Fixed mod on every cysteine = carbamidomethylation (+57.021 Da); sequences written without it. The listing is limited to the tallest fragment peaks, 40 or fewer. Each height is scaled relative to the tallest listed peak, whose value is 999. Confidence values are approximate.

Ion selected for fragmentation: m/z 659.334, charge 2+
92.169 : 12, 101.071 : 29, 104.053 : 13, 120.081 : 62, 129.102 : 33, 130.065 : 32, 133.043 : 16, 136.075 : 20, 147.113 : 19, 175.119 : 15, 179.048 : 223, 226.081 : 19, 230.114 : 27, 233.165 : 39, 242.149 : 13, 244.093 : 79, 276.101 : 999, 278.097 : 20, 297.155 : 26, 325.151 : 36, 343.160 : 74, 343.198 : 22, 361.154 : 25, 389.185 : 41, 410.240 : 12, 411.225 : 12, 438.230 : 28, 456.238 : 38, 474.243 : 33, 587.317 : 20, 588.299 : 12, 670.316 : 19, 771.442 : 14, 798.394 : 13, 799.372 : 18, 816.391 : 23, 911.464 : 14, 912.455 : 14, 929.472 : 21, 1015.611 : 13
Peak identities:
179.048 → y1
276.101 → y2
389.185 → y3
244.093 → b2
343.160 → b3
816.391 → b7
929.472 → b8
226.081 → b2-H2O
325.151 → b3-H2O
438.230 → b4-H2O
670.316 → b6-H2O
911.464 → b8-H2O
912.455 → b8-NH3
230.114 → internal-TQ
242.149 → internal-QI
343.198 → internal-TQI
361.154 → internal-MTQ
101.071 → imm. Q
104.053 → imm. M
133.043 → imm. C(cam)
Peptide matches:
- ENVIMTQILPC | 99%
Modified residues: only the fixed ones
Chemical formula: C56H96N14O18S2
Bond coverage: 6 of 10
Source protein: Serine/threonine-protein phosphatase 2A 65 kDa regulatory subunit A alpha isoform (Ppp2r1a, Q76MZ3)
Protein positions: 319-329
Neutral mass: 1316.653 Da

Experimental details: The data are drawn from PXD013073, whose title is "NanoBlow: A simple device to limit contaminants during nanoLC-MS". Source species: Mus musculus. Conditions of this sample: material: brain tryptic digest; dose: 100 ng peptide injected. Digested with trypsin. The spectra come from Q Exactive, and fragmentation was by HCD.